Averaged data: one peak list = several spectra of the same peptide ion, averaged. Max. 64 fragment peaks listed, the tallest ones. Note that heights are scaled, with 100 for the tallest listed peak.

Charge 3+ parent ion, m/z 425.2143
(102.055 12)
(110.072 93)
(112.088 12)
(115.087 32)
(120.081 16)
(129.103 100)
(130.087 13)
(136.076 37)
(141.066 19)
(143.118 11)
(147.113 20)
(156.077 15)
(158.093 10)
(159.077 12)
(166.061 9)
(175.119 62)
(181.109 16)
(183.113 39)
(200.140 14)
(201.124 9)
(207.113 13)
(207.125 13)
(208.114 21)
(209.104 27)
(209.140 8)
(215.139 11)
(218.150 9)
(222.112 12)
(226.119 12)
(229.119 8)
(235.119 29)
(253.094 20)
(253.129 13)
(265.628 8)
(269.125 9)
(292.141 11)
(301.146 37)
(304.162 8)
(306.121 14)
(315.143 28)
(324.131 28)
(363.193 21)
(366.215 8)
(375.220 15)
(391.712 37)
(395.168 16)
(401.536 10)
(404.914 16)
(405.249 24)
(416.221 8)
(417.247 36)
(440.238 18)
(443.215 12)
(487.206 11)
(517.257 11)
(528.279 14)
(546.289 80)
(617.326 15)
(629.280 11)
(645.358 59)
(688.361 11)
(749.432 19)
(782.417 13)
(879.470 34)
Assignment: ADHAPHVEIER
Match confidence: 99%
Next best: none in contention
Molecular formula: C54H84N18O18
Monoisotopic mass: 1272.6211 Da
Share of listed intensity explained: 55%
Cleavages seen: 10 of 10
Residues whose order the peaks leave open: none
Peak annotations:
m/z 102.055: immonium E
m/z 110.072: immonium H
m/z 112.088: immonium R-NH3
m/z 158.093: y1-NH3
m/z 159.077: a2
m/z 175.119: y1
m/z 181.109: int(HA-CO)
m/z 201.124: int(VE-CO)
m/z 207.125: int(PH-CO)
m/z 209.104: int(HA)
m/z 229.119: int(VE)
m/z 235.119: int(PH)
m/z 253.094: int(DH)
m/z 304.162: y2
m/z 306.121: b3-H2O
m/z 315.143: b6^2
m/z 324.131: b3
m/z 363.193: y9^3
m/z 391.712: y6^2
m/z 395.168: b4
m/z 401.536: y10^3
m/z 417.247: y3
m/z 440.238: y7^2
m/z 443.215: int(HAPH)
m/z 528.279: y4-H2O
m/z 546.289: y4
m/z 629.280: b6
m/z 645.358: y5
m/z 782.417: y6
m/z 879.470: y7

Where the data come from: The sample analysed here came from Escherichia coli. Fragmentation type: HCD.